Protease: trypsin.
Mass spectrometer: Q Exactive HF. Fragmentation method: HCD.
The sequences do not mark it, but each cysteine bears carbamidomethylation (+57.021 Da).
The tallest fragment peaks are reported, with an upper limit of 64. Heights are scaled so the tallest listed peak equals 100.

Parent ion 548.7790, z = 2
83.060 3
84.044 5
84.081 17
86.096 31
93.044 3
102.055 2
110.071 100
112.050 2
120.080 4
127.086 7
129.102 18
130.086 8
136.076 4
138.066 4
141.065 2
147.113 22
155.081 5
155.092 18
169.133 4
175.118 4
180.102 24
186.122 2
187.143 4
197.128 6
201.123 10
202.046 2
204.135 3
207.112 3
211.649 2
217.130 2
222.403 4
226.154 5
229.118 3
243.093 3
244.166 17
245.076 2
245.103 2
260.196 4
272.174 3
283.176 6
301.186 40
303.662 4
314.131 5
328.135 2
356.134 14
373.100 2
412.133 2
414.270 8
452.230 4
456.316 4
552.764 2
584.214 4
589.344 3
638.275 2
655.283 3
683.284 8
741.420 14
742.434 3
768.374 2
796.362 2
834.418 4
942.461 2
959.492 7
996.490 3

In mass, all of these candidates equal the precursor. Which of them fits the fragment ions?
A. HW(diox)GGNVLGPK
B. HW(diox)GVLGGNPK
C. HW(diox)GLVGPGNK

The answer is A, HW(diox)GGNVLGPK.

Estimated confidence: 90%
Marked peaks: imm. H at 110.07; y3 at 301.19; imm. L/I at 86.10; y1 at 147.11; y1-H2O at 129.10; imm. K-NH3 at 84.08; y2 at 244.17; y8 at 741.42; b2 at 356.13; y1-NH3 at 130.09; b6 at 683.28; y4 at 414.27; y9 at 959.49; int GP-CO at 127.09; y3-H2O at 283.18; y2-H2O at 226.15; int GP at 155.08; b5 at 584.21; a2 at 328.14; a7 at 768.37; b7 at 796.36; y9-NH3 at 942.46